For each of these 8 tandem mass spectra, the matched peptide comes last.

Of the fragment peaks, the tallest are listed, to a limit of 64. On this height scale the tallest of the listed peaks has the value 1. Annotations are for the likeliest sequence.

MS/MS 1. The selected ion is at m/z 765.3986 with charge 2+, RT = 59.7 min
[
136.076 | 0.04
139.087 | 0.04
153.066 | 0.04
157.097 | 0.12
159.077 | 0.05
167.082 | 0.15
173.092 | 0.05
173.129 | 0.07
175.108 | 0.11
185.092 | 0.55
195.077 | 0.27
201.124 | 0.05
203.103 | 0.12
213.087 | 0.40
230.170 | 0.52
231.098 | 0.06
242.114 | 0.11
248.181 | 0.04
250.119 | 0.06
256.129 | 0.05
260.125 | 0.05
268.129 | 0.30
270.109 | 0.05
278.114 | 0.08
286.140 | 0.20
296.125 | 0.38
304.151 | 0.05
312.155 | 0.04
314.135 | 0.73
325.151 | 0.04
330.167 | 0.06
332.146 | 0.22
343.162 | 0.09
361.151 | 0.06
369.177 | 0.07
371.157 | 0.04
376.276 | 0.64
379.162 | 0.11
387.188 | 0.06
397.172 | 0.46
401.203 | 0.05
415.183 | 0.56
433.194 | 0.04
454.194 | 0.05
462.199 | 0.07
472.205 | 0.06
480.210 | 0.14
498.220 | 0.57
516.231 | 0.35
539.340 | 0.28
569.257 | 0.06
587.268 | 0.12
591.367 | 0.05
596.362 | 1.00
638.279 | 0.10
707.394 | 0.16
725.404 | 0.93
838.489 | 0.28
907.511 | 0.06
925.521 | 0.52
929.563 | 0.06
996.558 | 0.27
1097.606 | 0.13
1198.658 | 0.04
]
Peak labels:
y1: 376.276
y2: 539.340
y3: 596.362
y4: 725.404
y5: 838.489
y6: 925.521
y7: 996.558
y8: 1097.606
y9: 1198.658
b2: 231.098
b3: 332.146
b4: 433.194
y4-H2O: 707.394
y6-H2O: 907.511
b2-H2O: 213.087
b3-H2O: 314.135
b4-H2O: 415.183
b5-H2O: 516.231
b6-H2O: 587.268
a2: 203.103
a3: 304.151
AS internal: 159.077
TA internal: 173.092
SI-CO internal: 173.129
SI internal: 201.124
TAS-H2O internal: 242.114
TAS internal: 260.125
SIE-H2O internal: 312.155
SIE internal: 330.167
SIEG internal: 387.188
ASIE internal: 401.203
immonium Y: 136.076
cleaved tag: 230.170
Putative peptide: (+42.01)-STTTTASIEGYK(+229.16)
Posterior probability: 99%
Theoretical neutral mass: 1528.7824 Da | Explained intensity: 64%

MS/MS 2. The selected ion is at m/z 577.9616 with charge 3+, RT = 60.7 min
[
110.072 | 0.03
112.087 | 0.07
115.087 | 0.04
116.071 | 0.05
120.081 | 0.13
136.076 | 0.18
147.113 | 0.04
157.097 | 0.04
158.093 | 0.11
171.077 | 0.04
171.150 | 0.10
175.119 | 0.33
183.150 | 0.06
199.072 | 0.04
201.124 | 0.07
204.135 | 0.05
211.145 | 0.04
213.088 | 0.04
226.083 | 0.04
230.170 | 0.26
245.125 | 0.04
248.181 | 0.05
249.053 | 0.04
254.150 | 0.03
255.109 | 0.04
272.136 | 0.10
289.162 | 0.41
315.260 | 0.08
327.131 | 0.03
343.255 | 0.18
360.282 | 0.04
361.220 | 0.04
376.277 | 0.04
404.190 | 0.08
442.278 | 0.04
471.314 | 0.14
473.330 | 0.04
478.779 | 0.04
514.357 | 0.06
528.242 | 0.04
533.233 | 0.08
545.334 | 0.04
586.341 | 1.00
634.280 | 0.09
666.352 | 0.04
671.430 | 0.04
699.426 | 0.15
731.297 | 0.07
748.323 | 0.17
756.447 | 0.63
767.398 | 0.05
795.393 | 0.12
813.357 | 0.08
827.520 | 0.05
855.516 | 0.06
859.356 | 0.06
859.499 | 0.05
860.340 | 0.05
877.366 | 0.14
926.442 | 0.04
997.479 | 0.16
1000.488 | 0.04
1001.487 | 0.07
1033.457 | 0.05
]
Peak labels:
y1: 175.119
y2: 289.162
y3: 404.190
y4: 533.233
y5: 634.280
y6: 748.323
y7: 877.366
y9: 1033.457
b1: 343.255
b2: 471.314
b3: 586.341
b4: 699.426
b5: 756.447
b6: 855.516
y1-NH3: 158.093
y2-NH3: 272.136
y6-NH3: 731.297
y7-H2O: 859.356
y7-NH3: 860.340
a1: 315.260
a4: 671.430
a6: 827.520
GV internal: 157.097
immonium R-NH3: 112.087
cleaved tag: 230.170
Putative peptide: (+229.16)-LQDIGVENTEDNR
Posterior probability: 99%
Theoretical neutral mass: 1730.8638 Da | Explained intensity: 67%

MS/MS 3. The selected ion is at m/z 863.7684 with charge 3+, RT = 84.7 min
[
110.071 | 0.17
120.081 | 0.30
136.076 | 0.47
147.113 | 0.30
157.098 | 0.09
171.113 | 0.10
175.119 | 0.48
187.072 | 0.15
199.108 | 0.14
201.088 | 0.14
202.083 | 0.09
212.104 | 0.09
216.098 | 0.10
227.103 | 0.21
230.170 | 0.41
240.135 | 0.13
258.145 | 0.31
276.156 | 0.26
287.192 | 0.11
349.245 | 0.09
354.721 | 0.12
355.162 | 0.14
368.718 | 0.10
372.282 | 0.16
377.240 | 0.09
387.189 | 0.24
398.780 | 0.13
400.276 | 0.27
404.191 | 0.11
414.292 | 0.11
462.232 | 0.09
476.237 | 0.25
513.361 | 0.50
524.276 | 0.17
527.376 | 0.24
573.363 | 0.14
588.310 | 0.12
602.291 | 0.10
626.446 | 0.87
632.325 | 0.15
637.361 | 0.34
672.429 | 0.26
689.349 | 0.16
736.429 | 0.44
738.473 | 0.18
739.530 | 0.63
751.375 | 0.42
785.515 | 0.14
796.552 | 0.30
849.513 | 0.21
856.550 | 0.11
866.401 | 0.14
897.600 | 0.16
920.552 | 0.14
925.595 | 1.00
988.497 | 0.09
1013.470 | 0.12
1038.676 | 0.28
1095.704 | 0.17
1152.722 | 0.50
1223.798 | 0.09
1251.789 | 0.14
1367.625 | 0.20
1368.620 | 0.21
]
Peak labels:
y1: 175.119
y3: 404.191
y5: 588.310
y6: 751.375
y7: 866.401
y8: 1013.470
y11: 1367.625
y18+++: 689.349
b1: 377.240
b2: 524.276
b3: 637.361
b4: 736.429
b5: 849.513
b6: 920.552
b3-CH4SO: 573.363
b4-CH4SO: 672.429
b5-CH4SO: 785.515
b6-CH4SO: 856.550
a1: 349.245
PEQ internal: 355.162
YAIN internal: 462.232
immonium F: 120.081
immonium Y: 136.076
cleaved tag: 230.170
y11 iso1: 1368.620
Putative peptide: (+229.16)-FM(+15.99)LVLASNTPEQFDYAINDR
Posterior probability: 99%
Theoretical neutral mass: 2588.2784 Da | Explained intensity: 37%

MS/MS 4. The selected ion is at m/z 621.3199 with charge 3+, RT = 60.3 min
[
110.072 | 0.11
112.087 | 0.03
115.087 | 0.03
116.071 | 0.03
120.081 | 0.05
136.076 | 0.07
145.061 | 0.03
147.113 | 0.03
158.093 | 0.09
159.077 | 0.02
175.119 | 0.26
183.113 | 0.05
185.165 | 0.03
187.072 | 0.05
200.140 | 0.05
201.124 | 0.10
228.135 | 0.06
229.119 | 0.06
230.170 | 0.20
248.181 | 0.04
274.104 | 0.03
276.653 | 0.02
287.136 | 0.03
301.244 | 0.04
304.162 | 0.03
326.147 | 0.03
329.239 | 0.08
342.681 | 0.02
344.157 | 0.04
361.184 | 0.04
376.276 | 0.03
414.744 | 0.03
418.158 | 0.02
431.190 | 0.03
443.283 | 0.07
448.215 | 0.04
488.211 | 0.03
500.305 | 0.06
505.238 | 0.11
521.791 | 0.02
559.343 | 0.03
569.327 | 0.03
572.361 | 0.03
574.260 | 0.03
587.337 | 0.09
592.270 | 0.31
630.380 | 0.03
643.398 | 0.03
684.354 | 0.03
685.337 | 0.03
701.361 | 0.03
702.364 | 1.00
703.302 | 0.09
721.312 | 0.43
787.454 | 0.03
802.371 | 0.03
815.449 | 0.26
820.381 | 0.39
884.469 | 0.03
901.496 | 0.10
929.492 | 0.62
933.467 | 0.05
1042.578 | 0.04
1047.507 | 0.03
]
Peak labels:
y1: 175.119
y2: 304.162
y3: 361.184
y4: 448.215
y5: 505.238
y6: 592.270
y7: 721.312
y8: 820.381
y9: 933.467
y10: 1047.507
b1: 329.239
b2: 443.283
b3: 500.305
b4: 587.337
b5: 702.364
b6: 815.449
b7: 929.492
b8: 1042.578
y1-NH3: 158.093
y2-NH3: 287.136
y3-NH3: 344.157
y4-NH3: 431.190
y5-NH3: 488.211
y6-H2O: 574.260
y7-H2O: 703.302
y8-H2O: 802.371
b4-H2O: 569.327
b5-H2O: 684.354
b5-NH3: 685.337
a1: 301.244
a4: 559.343
a6: 787.454
a7: 901.496
GS internal: 145.061
GE-CO internal: 159.077
GE internal: 187.072
LN-CO internal: 200.140
DL-CO internal: 201.124
LN internal: 228.135
DL internal: 229.119
ESG internal: 274.104
immonium R-NH3: 112.087
cleaved tag: 230.170
Putative peptide: (+229.16)-VNGSDLNIVESGSGER
Posterior probability: 99%
Theoretical neutral mass: 1860.9380 Da | Explained intensity: 87%

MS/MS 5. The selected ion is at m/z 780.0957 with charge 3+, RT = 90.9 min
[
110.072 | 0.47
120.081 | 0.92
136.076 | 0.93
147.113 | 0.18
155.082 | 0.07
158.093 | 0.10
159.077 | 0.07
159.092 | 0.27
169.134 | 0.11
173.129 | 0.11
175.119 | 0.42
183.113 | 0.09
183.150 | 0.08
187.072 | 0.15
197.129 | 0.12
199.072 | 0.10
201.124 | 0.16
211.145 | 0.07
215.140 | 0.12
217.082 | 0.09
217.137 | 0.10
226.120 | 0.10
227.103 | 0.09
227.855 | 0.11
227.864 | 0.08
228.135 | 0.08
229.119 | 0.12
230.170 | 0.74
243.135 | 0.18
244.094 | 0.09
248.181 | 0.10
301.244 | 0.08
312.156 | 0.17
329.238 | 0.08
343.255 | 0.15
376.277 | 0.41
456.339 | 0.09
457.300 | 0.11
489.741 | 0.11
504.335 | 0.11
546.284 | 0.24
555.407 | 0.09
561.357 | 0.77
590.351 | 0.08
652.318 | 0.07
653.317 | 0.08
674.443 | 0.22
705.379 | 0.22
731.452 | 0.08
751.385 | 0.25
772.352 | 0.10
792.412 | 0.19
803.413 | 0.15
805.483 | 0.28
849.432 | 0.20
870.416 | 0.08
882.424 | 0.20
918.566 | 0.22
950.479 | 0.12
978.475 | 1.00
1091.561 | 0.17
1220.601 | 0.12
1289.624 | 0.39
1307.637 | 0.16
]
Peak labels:
y1: 376.277
y2: 504.335
y3: 561.357
y4: 674.443
y5: 805.483
y6: 918.566
b1: 329.238
b3: 590.351
b4: 705.379
b5: 792.412
b6: 849.432
b7: 978.475
b8: 1091.561
b9: 1220.601
b10: 1307.637
b10-H2O: 1289.624
a1: 301.244
a7: 950.479
GE-CO internal: 159.077
SI-CO internal: 173.129
SI-H2O internal: 183.113
GE internal: 187.072
ES-H2O internal: 199.072
SI internal: 201.124
EI-CO internal: 215.140
ES internal: 217.082
EI internal: 243.135
immonium F: 120.081
cleaved tag: 230.170
Putative peptide: (+229.16)-VFNDSGEIESIIMLGQK(+229.16)
Posterior probability: 99%
Theoretical neutral mass: 2337.2656 Da | Explained intensity: 57%

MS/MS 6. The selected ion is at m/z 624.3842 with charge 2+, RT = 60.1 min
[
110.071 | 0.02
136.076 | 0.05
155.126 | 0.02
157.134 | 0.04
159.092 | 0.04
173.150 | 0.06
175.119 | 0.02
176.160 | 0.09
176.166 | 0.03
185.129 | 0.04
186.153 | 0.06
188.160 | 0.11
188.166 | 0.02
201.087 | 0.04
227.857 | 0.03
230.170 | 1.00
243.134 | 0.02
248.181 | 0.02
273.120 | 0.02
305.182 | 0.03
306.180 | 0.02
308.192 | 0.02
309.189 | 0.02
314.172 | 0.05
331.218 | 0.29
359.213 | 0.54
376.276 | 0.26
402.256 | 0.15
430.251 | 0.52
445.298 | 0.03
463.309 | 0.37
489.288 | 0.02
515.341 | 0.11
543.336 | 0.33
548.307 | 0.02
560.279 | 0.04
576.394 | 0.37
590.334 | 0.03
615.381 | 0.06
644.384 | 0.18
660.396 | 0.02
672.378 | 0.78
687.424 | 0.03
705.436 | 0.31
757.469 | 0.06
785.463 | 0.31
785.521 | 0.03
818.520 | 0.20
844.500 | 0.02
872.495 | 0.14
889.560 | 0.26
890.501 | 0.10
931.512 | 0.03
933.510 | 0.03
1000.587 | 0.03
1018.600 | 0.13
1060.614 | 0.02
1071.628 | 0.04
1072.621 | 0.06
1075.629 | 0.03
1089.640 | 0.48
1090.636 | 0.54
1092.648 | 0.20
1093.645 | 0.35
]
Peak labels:
y1: 376.276
y2: 463.309
y3: 576.394
y4: 705.436
y5: 818.520
y6: 889.560
b1: 359.213
b2: 430.251
b3: 543.336
b4: 672.378
b5: 785.463
b6: 872.495
y2-H2O: 445.298
y4-H2O: 687.424
a1: 331.218
a2: 402.256
a3: 515.341
a4: 644.384
a5: 757.469
a6: 844.500
precursor-H2O++: 615.381
AL-CO internal: 157.134
AL internal: 185.129
LE internal: 243.134
ALE internal: 314.172
cleaved tag: 230.170
Putative peptide: (+229.16)-EALELSK(+229.16)
Posterior probability: 99%
Theoretical neutral mass: 1246.7538 Da | Explained intensity: 69%

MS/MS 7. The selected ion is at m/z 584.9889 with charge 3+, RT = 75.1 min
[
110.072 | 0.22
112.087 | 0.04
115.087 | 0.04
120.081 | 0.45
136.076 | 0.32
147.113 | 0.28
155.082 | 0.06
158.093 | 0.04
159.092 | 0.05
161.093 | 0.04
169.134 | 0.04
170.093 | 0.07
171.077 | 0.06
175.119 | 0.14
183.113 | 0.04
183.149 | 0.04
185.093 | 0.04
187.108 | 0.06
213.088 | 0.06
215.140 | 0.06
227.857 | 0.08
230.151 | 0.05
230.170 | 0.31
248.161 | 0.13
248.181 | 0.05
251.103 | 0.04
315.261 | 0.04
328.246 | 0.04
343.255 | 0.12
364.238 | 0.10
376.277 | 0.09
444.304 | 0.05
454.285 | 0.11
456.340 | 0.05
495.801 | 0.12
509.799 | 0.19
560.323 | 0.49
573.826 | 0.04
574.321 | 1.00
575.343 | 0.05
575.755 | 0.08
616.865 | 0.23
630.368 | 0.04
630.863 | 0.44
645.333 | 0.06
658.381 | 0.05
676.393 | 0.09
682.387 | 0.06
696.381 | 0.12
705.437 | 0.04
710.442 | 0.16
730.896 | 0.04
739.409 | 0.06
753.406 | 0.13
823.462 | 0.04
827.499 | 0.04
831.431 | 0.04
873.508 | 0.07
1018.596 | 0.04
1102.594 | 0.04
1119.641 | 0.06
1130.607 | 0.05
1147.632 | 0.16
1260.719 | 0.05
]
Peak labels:
y1: 175.119
y6: 645.333
y8: 831.431
b2: 444.304
b3: 575.343
b4: 676.393
b5: 823.462
y1-NH3: 158.093
b4-H2O: 658.381
immonium R-NH3: 112.087
immonium F: 120.081
cleaved tag: 230.170
Putative peptide: (+229.16)-TLMTFVSVTGNPTR
Posterior probability: 90%
Theoretical neutral mass: 1751.9443 Da | Explained intensity: 18%

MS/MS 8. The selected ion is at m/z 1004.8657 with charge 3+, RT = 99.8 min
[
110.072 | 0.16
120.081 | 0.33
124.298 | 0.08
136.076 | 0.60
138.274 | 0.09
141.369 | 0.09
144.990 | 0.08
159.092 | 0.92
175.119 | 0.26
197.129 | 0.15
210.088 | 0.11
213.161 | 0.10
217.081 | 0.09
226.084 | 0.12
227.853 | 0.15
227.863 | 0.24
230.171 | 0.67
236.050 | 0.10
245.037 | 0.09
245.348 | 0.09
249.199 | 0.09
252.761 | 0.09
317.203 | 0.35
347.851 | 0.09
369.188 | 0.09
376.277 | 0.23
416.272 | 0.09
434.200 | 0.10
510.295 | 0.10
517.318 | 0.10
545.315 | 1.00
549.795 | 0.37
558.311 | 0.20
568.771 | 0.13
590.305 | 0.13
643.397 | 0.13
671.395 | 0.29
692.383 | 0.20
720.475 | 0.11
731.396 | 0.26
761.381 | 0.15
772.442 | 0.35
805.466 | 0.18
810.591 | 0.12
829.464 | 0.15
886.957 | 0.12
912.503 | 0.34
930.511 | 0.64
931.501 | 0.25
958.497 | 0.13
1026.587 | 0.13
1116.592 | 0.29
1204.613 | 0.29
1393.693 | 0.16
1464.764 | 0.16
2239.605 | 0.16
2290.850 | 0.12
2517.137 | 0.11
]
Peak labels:
y1: 376.277
y6: 931.501
y12++: 886.957
b1: 317.203
b2: 416.272
b3: 545.315
b4: 731.396
b7: 1026.587
a3: 517.318
RDP internal: 369.188
PVVVD internal: 510.295
immonium F: 120.081
immonium Y: 136.076
immonium W: 159.092
cleaved tag: 230.171
Putative peptide: (+229.16)-SVEWPVVVDLFFYRDPEEAEK(+229.16)
Posterior probability: 90%
Theoretical neutral mass: 3011.5686 Da | Explained intensity: 42%

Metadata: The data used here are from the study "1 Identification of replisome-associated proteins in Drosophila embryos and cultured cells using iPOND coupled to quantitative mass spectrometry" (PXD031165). Organism(s): Drosophila melanogaster. Sample conditions: extract: iPOND streptavidin pull-down of EdU-labelled nascent chromatin; multiplexed conditions: EdU pulse and thymidine chase replicates. Peptides were generated by digestion with trypsin. The peptide ions were fragmented by HCD.